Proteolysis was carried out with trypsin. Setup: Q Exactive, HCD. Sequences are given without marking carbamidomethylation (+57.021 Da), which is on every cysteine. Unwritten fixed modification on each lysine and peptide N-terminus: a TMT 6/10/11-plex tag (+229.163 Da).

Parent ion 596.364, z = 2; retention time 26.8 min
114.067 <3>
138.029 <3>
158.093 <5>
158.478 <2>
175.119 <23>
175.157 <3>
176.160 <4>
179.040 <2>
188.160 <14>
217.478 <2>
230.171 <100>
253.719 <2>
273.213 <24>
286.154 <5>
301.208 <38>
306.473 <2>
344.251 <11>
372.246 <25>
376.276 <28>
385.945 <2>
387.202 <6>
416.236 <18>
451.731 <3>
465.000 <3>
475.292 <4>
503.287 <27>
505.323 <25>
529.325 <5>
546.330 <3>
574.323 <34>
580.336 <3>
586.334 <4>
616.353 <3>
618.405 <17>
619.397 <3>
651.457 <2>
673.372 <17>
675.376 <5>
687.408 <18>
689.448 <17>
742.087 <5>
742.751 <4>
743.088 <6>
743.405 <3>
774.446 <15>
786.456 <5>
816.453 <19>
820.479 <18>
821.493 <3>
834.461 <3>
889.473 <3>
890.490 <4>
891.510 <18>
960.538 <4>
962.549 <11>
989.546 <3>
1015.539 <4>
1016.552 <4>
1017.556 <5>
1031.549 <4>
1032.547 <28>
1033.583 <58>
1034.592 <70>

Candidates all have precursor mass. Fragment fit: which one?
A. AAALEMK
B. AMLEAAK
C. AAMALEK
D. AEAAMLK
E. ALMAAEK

AAMALEK (C).

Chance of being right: 0.99
What each peak is: 230.171 (cleaved tag), 301.208 (b_1), 574.323 (b_4), 376.276 (y_1), 503.287 (b_3), 372.246 (b_2), 505.323 (y_2), 273.213 (a_1), 816.453 (b_6), 687.408 (b_5), 820.479 (y_5), 618.405 (y_3), 689.448 (y_4), 344.251 (a_2), 475.292 (a_3), 546.330 (a_4)
Another precursor seems to contribute: ADLSGITGAR (2+), giving 175.119 (y_1), 416.236 (b_2), 616.353 (b_4), 673.372 (b_5), 774.446 (y_8), 786.456 (b_6), 889.473 (y_9)